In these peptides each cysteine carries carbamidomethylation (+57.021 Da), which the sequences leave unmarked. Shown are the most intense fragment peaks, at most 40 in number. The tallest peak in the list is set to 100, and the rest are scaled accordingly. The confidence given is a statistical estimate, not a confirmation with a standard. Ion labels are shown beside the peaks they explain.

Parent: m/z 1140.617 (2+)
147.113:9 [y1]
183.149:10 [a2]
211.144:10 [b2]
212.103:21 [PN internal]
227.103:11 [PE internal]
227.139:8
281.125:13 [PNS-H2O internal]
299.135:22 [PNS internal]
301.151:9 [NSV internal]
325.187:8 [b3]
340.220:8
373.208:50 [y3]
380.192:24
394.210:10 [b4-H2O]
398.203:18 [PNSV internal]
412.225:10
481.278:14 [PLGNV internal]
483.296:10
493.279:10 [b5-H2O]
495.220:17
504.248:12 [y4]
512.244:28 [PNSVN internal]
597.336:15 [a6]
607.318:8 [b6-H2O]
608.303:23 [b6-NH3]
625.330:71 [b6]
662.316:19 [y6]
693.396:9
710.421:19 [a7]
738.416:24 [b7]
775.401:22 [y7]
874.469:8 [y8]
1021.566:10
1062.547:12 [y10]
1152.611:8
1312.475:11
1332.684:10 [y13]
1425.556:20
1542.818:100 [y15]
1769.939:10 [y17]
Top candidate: IPNSVNIPLGNVSTVLGTMPEK - confident
Monoisotopic mass: 2279.2195 Da
Share of listed intensity explained: 82%
Cleavages seen: 13 of 21
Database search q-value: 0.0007
Precursor neutral mass: 2279.219 Da

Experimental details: The study's record names Spodoptera frugiperda and Trichoplusia ni. Sample details: strain: Sf21; material: cells; extract: tryptic peptides, high pH reversed-phase prefractionated; method: MaxQuant Andromeda peak list, HCD FTMS. Proteins were subjected to digestion with trypsin. Processing: isotope clusters collapsed and converted to charge 1; other peaks left as measured.